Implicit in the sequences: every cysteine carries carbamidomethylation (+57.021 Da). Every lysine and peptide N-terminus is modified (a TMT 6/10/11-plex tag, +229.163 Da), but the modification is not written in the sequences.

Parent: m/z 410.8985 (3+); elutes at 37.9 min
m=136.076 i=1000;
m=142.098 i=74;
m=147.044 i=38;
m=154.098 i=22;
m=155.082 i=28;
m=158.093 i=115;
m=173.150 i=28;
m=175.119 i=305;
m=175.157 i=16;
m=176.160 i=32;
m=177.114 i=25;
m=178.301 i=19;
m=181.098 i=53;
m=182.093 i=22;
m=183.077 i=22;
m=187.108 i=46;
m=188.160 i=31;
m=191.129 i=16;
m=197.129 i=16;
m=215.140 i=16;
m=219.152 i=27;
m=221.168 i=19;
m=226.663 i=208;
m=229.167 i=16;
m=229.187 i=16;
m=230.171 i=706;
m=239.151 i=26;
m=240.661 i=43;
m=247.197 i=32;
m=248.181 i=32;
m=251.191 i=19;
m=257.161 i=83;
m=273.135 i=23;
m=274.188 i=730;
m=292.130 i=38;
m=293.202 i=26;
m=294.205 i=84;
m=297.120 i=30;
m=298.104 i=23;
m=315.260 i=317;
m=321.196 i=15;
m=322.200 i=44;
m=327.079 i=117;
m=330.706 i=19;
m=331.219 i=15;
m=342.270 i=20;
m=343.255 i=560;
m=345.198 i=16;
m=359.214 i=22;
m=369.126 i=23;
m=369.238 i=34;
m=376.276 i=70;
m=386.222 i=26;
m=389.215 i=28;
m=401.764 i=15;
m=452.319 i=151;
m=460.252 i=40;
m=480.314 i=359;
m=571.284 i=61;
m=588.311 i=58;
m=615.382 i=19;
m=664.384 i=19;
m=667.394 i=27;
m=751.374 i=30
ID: IHYQADVR
How sure: 99%
Alternative assignments: none in contention
Mods: only the fixed ones
Calculated monoisotopic mass: 1229.6720 Da
Matched intensity: 75%
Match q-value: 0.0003
Source protein: C-Jun-amino-terminal kinase-interacting protein 1 (Mapk8ip1, Q9WVI9)
Residues: 263-270
Neutral mass: 1229.674 Da
Order not fixed by the main ion series: none
Fragment assignments:
m=136.076 i=1000 (imm Y);
m=142.098 i=74 (?);
m=147.044 i=38 (?);
m=154.098 i=22 (?);
m=155.082 i=28 (?);
m=158.093 i=115 (y(1)-NH3);
m=173.150 i=28 (?);
m=175.119 i=305 (y(1));
m=175.157 i=16 (?);
m=176.160 i=32 (?);
m=177.114 i=25 (?);
m=178.301 i=19 (?);
m=181.098 i=53 (?);
m=182.093 i=22 (?);
m=183.077 i=22 (?);
m=187.108 i=46 (?);
m=188.160 i=31 (?);
m=191.129 i=16 (?);
m=197.129 i=16 (?);
m=215.140 i=16 (?);
m=219.152 i=27 (?);
m=221.168 i=19 (?);
m=226.663 i=208 (?);
m=229.167 i=16 (?);
m=229.187 i=16 (?);
m=230.171 i=706 (intact tag);
m=239.151 i=26 (?);
m=240.661 i=43 (b(2)(2+));
m=247.197 i=32 (?);
m=248.181 i=32 (?);
m=251.191 i=19 (?);
m=257.161 i=83 (y(2)-NH3);
m=273.135 i=23 (?);
m=274.188 i=730 (y(2));
m=292.130 i=38 (int(YQ));
m=293.202 i=26 (?);
m=294.205 i=84 (?);
m=297.120 i=30 (?);
m=298.104 i=23 (?);
m=315.260 i=317 (a(1));
m=321.196 i=15 (?);
m=322.200 i=44 (?);
m=327.079 i=117 (?);
m=330.706 i=19 (?);
m=331.219 i=15 (?);
m=342.270 i=20 (?);
m=343.255 i=560 (b(1));
m=345.198 i=16 (?);
m=359.214 i=22 (?);
m=369.126 i=23 (?);
m=369.238 i=34 (?);
m=376.276 i=70 (?);
m=386.222 i=26 (b(4)(2+));
m=389.215 i=28 (y(3));
m=401.764 i=15 (?);
m=452.319 i=151 (a(2));
m=460.252 i=40 (y(4));
m=480.314 i=359 (b(2));
m=571.284 i=61 (y(5)-NH3);
m=588.311 i=58 (y(5));
m=615.382 i=19 (a(3));
m=664.384 i=19 (?);
m=667.394 i=27 (?);
m=751.374 i=30 (y(6))

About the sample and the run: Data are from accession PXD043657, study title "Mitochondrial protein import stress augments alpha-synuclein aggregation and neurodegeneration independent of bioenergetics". The origin of the sample is Mus musculus. Sample conditions: material: spinal cord, Triton X-100 insoluble fraction; extract: 0.5% Triton X-100 insoluble fraction. Digested with trypsin. Instrument | Orbitrap Fusion Lumos.